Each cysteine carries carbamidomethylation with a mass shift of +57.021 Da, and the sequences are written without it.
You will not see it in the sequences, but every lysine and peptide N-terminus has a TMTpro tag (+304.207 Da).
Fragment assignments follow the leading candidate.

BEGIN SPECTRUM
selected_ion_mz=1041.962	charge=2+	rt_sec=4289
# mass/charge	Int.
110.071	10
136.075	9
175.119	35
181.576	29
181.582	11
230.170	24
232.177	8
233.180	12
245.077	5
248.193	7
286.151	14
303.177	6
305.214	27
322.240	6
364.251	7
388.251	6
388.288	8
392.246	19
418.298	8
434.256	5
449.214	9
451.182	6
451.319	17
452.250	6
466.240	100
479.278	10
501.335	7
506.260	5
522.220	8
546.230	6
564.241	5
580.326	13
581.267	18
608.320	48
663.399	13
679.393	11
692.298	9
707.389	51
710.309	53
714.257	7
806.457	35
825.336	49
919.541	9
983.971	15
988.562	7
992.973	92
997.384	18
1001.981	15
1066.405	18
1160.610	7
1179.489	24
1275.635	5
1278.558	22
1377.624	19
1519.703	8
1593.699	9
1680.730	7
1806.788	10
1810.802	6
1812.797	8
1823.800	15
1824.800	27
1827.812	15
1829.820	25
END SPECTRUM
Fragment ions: 175.119 [y1], 303.177 [y2], 466.240 [y3], 581.267 [y4], 710.309 [y5], 825.336 [y6], 997.384 [y8], 392.246 [b1], 479.278 [b2], 608.320 [b3], 707.389 [b4], 806.457 [b5], 919.541 [b6], 286.151 [y2-NH3], 449.214 [y3-NH3], 564.241 [y4-NH3], 692.298 [y5-H2O], 1066.405 [y9-H3PO4], 1179.489 [y10-H3PO4], 1278.558 [y11-H3PO4], 1377.624 [y12-H3PO4], 1593.699 [y14-H3PO4], 988.562 [b7-H3PO4], 1160.610 [b9-H3PO4], 1275.635 [b10-H3PO4], 1519.703 [b12-H3PO4], 364.251 [a1], 580.326 [a3], 679.393 [a4], 992.973 [p-H3PO4++], 245.077 [int DE], 136.075 [imm Y], 305.214 [tag ion]
Assignment: SSEVVLS[+79.9663]GDDEDYQR
Confidence: 0.99
Modified residues: phosphorylation on S7 | Backbone bonds with an ion: 13 of 14 | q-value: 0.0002 | Protein: AHNAK nucleoprotein (Ahnak, E9Q616) | Position in protein: 110-124 | Species: Mus musculus | Observed mass: 2081.909 Da

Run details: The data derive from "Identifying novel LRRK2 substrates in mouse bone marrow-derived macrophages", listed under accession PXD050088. Organism of origin: Mus musculus. Sample conditions: material: bone marrow-derived macrophages. Proteolytic enzyme: trypsin. MS/MS on Orbitrap Eclipse, fragmentation by HCD.